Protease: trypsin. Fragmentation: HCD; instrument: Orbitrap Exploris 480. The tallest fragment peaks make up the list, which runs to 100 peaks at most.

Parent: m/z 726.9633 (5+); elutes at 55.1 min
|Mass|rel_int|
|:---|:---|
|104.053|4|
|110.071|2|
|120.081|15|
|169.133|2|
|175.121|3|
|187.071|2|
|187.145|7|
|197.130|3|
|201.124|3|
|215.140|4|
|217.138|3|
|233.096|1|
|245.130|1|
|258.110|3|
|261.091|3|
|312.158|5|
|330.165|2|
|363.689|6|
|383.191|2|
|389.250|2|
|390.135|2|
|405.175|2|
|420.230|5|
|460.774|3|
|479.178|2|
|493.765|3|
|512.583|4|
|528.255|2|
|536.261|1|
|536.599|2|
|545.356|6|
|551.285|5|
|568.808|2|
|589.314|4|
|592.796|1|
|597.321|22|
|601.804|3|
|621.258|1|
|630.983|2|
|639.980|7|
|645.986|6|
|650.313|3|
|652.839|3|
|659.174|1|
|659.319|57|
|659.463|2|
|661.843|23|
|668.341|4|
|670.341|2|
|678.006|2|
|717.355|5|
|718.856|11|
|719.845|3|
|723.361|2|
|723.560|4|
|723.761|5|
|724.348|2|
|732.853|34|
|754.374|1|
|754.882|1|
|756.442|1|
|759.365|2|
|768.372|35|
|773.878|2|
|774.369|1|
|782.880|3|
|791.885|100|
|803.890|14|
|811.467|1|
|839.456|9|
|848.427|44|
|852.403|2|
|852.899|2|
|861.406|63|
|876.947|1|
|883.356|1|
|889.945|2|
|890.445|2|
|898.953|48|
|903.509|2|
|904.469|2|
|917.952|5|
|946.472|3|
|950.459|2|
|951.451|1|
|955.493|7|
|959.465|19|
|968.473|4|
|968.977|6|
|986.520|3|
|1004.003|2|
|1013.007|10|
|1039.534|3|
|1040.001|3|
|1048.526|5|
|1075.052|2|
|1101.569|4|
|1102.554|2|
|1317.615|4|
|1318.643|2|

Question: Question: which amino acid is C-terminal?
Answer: Arginine, R.

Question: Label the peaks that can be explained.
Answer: 175.12 y1 +R, 389.25 y3 +LT, 545.36 y4 +R, 460.77 y7++ +FLD, 568.81 y9++ +SE, 597.32 y10++ +G, 661.84 y11++ +E, 791.89 y13++ +ME, 528.26 y13+++, 848.43 y14++ +I, 898.95 y15++ +T, 955.49 y16++ +L, 1013.01 y17++ +D, 1048.53 y18++ +A, 589.31 b5, 363.69 b6++ +H, 839.46 b7 +I, 420.23 b7++, 986.52 b8 +F, 493.77 b8++, 1101.57 b9 +D, 551.29 b9++, 601.80 b10++ +T, 1317.62 b11 +D, 659.32 b11++, 732.85 b12++ +F, 768.37 b13++ +A, 512.58 b13+++, 803.89 b14++ +A, 536.26 b14+++, 861.41 b15++ +D, 917.95 b16++ +L, 968.47 b17++ +T, 645.99 b17+++, 756.44 y6-NH3, 903.51 y7-NH3, 652.84 y11-H2O++, 717.36 y12-H2O++, 782.88 y13-H2O++, 889.95 y15-H2O++, 890.45 y15-NH3++, 1004.00 y17-H2O++, 1039.53 y18-H2O++, 1040.00 y18-NH3++, 1075.05 y19-H2O++, 592.80 b10-H2O++, 650.31 b11-H2O++, 724.35 b12-NH3++, 759.37 b13-H2O++, 852.40 b15-H2O++, 852.90 b15-NH3++, 959.47 b17-H2O++, 811.47 a7, 723.36 precursor-H2O^5, 723.56 precursor-NH3^5, 187.07 internal-AD, 187.15 internal-LT-CO, 197.13 internal-LT-H2O, 215.14 internal-LT, 233.10 internal-ME-CO, 258.11 internal-AAD, 261.09 internal-ME, 312.16 internal-DLT-H2O, 330.17 internal-DLT, 390.14 internal-MEE, 479.18 internal-FDTD, 104.05 M immonium, 110.07 H immonium, 120.08 F immonium, 536.60 b14+++ M+1, 723.76 precursor-NH3^5 M+1, 968.98 b17++ M+1

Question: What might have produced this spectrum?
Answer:
1. RLGFDHIFDTDFAADLTIMEEGSEFLDRLTR (very high)

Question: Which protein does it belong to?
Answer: NADH:ubiquinone oxidoreductase (C3Y92_00840, A0A4V0YQC9, Solidesulfovibrio carbinolicus), residues 265 to 295.

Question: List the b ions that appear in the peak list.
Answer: b5, b6, b7, b8, b9, b10, b11, b12, b13, b14, b15, b16 and b17.

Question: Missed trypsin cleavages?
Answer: The sequence shows 2: after R1 and R28.

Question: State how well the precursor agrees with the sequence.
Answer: A theoretical m/z of 726.9565 puts the error at +9.4 ppm.